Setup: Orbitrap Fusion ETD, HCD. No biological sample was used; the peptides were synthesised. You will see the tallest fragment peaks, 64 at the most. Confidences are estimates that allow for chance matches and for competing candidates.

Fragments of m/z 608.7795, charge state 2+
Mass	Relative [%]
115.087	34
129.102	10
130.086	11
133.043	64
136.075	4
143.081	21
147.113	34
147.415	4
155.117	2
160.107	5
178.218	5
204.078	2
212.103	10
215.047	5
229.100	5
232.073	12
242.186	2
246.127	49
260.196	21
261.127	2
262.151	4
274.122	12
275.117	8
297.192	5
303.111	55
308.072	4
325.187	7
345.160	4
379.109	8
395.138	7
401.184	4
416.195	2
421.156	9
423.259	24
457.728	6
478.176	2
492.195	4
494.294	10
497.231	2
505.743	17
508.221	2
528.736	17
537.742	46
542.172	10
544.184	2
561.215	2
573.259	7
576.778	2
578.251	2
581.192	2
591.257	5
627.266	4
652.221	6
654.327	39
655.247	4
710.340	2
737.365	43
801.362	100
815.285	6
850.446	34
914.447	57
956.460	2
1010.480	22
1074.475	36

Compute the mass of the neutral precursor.
The calculation (m/z − 1.00728) × 2 returns 1215.544 Da.

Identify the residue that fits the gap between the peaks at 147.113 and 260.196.
The difference is 113.083, which corresponds to leucine or isoleucine (L/I), residue mass 113.084.

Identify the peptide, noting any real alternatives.
1) AAC[Carbamidomethyl]IM[Oxidation]C[Carbamidomethyl]AYLK [99%]

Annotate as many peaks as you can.
ion	m/z
y6	801.362
imm(C(cam))	133.043
y7	914.447
b3	303.111
int. C[Carbamidomethyl]I-CO	246.127
y8^2+	537.742
y6-CH4SO	737.365
y5	654.327
y8	1074.475
y1	147.113
a2	115.087
y7-CH4SO	850.446
y3	423.259
y8-CH4SO	1010.480
y2	260.196
b2	143.081
y8-CH4SO^2+	505.743
int. AC[Carbamidomethyl]	232.073
int. C[Carbamidomethyl]I	274.122
y1-NH3	130.086
int. M[Oxidation]C[Carbamidomethyl]AY	542.172
y1-H2O	129.102
y4	494.294
int. C[Carbamidomethyl]IM[Oxidation]	421.156
int. M[Oxidation]C[Carbamidomethyl]A	379.109
a3	275.117
int. C[Carbamidomethyl]AY	395.138
y9^2+	573.259
y7^2+	457.728
y6^2+	401.184
imm(Y)	136.075
int. AC[Carbamidomethyl]IM[Oxidation]	492.195
int. AC[Carbamidomethyl]I	345.160
int. M[Oxidation]C[Carbamidomethyl]	308.072
b4	416.195
int. AC[Carbamidomethyl]-CO	204.078
precursor-CH4SO^2+	576.778
int. IM[Oxidation]	261.127
y2-H2O	242.186
int. C[Carbamidomethyl]IM[Oxidation]C[Carbamidomethyl]	581.192
int. C[Carbamidomethyl]AYL	508.221

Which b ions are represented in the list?
b2, b3 and b4.